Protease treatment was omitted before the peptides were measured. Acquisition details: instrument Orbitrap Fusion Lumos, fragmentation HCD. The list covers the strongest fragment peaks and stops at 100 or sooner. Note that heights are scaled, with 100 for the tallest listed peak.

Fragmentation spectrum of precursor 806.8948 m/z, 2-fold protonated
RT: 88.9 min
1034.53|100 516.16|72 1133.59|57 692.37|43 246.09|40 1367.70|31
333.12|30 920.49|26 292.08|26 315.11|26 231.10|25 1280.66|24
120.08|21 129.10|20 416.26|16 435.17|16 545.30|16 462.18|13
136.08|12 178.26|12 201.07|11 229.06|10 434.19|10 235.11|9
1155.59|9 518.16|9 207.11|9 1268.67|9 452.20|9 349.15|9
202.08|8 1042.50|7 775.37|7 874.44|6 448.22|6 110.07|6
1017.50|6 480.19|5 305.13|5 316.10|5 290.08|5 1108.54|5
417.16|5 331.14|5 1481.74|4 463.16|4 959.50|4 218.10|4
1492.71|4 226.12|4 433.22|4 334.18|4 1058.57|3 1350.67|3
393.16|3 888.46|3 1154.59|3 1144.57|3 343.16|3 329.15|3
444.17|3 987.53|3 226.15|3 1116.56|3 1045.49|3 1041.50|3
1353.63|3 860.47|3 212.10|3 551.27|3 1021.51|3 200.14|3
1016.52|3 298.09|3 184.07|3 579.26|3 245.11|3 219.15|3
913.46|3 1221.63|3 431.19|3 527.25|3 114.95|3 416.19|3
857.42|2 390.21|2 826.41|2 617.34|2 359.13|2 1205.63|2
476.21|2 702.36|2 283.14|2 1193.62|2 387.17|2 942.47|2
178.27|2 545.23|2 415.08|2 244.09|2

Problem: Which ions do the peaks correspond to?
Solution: 416.26 y4, 545.30 y5 +E, 692.37 y6 +F, 920.49 y8 +DI, 1034.53 y9 +N, 1133.59 y10 +V, 1280.66 y11 +F, 1367.70 y12 +S, 1481.74 y13 +N, 246.09 b2 +MN, 333.12 b3 +S, 480.19 b4 +F, 579.26 b5 +V, 1353.63 b11, 1016.52 y9-H2O, 1017.50 y9-NH3, 1116.56 y10-NH3, 1350.67 y12-NH3, 229.06 b2-NH3, 315.11 b3-H2O, 316.10 b3-NH3, 462.18 b4-H2O, 463.16 b4-NH3, 218.10 a2, 305.13 a3, 452.20 a4, 551.27 a5, 184.07 NS-H2O internal, 202.08 NS internal, 207.11 SF-CO internal, 235.11 SF internal, 329.15 VND internal, 331.14 NSF-H2O internal, 334.18 SFV internal, 343.16 NDI internal, 349.15 NSF internal, 433.22 FER internal, 448.22 NSFV internal, 476.21 FVND internal, 120.08 imm(F)

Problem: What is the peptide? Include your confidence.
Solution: MNSFVNDIFERIAG [confident, 99%]

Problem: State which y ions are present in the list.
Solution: y4, y5, y6, y8, y9, y10, y11, y12 and y13.

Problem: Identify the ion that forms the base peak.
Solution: m/z 1034.53: y9, the last 9 residues (NDIFERIAG), charge 1+.

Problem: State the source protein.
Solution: Histone H2B type 1-D (H2BC5, P58876), residues 63 to 76 (shared; other genes: 11).